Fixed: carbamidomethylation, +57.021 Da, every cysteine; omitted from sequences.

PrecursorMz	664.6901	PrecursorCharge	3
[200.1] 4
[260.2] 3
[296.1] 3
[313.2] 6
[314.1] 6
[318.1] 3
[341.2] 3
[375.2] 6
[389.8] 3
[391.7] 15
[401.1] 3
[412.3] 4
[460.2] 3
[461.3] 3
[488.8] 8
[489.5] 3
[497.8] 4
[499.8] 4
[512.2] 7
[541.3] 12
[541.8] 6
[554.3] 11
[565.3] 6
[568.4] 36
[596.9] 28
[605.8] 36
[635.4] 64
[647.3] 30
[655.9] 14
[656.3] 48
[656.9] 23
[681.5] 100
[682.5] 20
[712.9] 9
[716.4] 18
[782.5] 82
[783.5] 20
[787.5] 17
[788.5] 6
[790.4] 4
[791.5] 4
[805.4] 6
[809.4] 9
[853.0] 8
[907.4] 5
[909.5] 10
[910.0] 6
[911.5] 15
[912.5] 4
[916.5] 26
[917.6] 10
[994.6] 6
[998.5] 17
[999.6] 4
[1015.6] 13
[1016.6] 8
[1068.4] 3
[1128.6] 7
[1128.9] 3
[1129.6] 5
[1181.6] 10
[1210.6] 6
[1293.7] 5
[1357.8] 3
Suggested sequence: RAVAAVLPSESEFPYSLR (99%)
Mods: none
Molecular formula: C90H142N24O27
Calculated mass: 1991.0476 Da
Error: +0.4 ppm
Cleavages seen: 9 of 17
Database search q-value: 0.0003
Organism: Acidithiobacillus caldus
Measured neutral mass: 1991.048 Da
Peak labels:
b_7²⁺: 341.2
y_3: 375.2
b_8²⁺: 389.8
y_6²⁺: 391.7
b_10-H2O²⁺: 488.8
b_10²⁺: 497.8
y_8²⁺: 499.8
b_11²⁺: 541.3
b_6: 568.4
b_12-H2O²⁺: 596.9
b_12²⁺: 605.8
y_5: 635.4
y_11-H2O²⁺: 647.3
y_11²⁺: 656.3
b_7: 681.5
b_7 iso1: 682.5
y_12²⁺: 712.9
y_6: 782.5
y_6 iso1: 783.5
b_15²⁺: 809.4
b_16²⁺: 853.0
b_17²⁺ or y_17-H2O²⁺: 909.5
y_7: 911.5
y_7 iso1: 912.5
b_10: 994.6
y_8: 998.5
y_8 iso1: 999.6
b_12: 1210.6
y_11-H2O: 1293.7
b_13: 1357.8

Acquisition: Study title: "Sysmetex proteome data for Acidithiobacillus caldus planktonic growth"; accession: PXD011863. The sample material stems from Acidithiobacillus caldus. Sample conditions: material: planktonic cells. Digest: trypsin. The mass spectrometer used for acquisition was LTQ Orbitrap Elite. Expect fragment mass errors of up to 0.5 m/z.